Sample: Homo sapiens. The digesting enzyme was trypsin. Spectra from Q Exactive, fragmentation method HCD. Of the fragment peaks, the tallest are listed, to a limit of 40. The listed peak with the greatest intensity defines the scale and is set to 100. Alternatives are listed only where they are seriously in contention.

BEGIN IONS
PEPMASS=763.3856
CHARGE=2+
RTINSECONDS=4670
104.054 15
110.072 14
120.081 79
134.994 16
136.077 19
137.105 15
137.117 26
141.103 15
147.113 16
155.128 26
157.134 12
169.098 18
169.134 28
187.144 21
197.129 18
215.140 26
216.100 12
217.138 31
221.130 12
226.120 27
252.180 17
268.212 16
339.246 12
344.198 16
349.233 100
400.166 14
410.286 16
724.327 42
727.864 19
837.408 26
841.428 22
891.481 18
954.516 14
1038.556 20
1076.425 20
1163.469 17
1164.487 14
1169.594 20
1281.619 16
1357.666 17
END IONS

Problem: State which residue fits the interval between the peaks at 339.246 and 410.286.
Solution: The match is alanine (A): gap 71.040, residue mass 71.037.

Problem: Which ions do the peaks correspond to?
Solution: {"y1": 155.128, "y2": 268.212, "y3": 339.246, "y4": 410.286, "y8": 841.428, "y9": 954.516, "y11": 1169.594, "y13": 1357.666, "y14^2": 727.864, "b2": 169.098, "b3": 226.120, "y1-H2O": 137.117, "y10-NH3": 1038.556, "a2": 141.103, "internal PGMN": 400.166, "immonium M": 104.054}

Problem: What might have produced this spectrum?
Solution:
- APGMNTIDQGMAALK(+8) - firm, 99%

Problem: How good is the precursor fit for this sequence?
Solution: With a calculated m/z of 763.3833, the error comes to +3.1 ppm.

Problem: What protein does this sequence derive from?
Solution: YTH domain-containing family protein 2 (YTHDF2, Q9Y5A9), residues 179 to 193.

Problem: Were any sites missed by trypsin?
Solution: Missed cleavages: none.